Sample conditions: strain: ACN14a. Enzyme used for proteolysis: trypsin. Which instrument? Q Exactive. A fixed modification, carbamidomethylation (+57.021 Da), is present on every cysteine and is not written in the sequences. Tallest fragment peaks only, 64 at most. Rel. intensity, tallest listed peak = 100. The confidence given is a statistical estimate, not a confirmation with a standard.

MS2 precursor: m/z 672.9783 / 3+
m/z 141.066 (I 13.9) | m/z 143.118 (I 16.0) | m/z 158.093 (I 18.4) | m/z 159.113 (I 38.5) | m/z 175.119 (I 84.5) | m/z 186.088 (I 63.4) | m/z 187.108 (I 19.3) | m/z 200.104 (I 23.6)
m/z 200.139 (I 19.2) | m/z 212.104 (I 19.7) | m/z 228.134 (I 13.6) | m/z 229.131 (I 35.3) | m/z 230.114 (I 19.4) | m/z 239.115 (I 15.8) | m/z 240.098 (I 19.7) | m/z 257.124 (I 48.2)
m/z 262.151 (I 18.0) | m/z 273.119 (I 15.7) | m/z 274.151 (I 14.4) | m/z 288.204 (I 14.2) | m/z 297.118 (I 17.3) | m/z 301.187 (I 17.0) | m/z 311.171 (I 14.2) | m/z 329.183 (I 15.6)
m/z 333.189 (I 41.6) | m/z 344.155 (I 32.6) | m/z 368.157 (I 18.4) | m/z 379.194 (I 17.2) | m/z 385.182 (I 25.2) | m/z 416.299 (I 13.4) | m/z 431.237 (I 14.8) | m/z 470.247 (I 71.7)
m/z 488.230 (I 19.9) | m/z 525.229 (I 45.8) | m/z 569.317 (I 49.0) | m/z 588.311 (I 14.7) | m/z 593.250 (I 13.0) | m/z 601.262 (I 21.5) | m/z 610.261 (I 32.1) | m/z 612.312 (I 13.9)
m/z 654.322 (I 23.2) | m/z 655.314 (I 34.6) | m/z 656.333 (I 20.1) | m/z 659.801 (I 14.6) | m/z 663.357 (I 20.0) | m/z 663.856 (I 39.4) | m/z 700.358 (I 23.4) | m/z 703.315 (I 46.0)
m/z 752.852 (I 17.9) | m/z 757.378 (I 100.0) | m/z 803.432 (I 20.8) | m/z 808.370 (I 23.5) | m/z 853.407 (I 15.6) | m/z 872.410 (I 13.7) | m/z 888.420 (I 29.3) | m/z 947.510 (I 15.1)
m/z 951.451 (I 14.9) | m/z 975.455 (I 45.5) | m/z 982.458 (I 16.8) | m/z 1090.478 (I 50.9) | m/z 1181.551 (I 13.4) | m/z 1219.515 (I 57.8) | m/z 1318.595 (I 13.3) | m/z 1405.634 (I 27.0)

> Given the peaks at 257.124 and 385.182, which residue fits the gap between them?
Observed difference: 128.058. Matching residue: glutamine (Q). Residue mass: 128.059.

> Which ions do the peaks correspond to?
757.378 = y7+, 175.119 = y1+, 470.247 = y4+, 186.088 = b3+, 1219.515 = y11+, 1090.478 = y10+, 569.317 = y5+, 257.124 = b4+, 703.315 = y13++, 975.455 = y9+, 333.189 = y3+, 159.113 = VS-CO internal, 229.131 = a4+, 610.261 = y11++, 888.420 = y8+, 1405.634 = y13+, 385.182 = b5+, 200.104 = AQ internal, 808.370 = y15-NH3++, 700.358 = y6+, 601.262 = y11-H2O++, 488.230 = y9++, 187.108 = VS internal, 200.139 = QV-CO internal, 158.093 = a3+, 368.157 = b5-NH3+, 262.151 = y2+, 752.852 = y14++, 379.194 = y7++, 239.115 = b4-H2O+, 659.801 = y12++, 612.312 = b7+, 228.134 = QV internal, 1318.595 = y12+

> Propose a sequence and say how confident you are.
AGGAQQVSVEDSMGMVHASR (confidence 0.99)

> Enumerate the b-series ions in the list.
b3, b4, b5 and b7.

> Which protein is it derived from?
Formate dehydrogenase (C-terminal) (FRAAL2445, Q0RN02), residues 529 to 548.

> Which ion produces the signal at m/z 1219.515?
At m/z 1219.515 the ion is y11+, which denotes the last 11 residues (EDSMGMVHASR), charge 1+.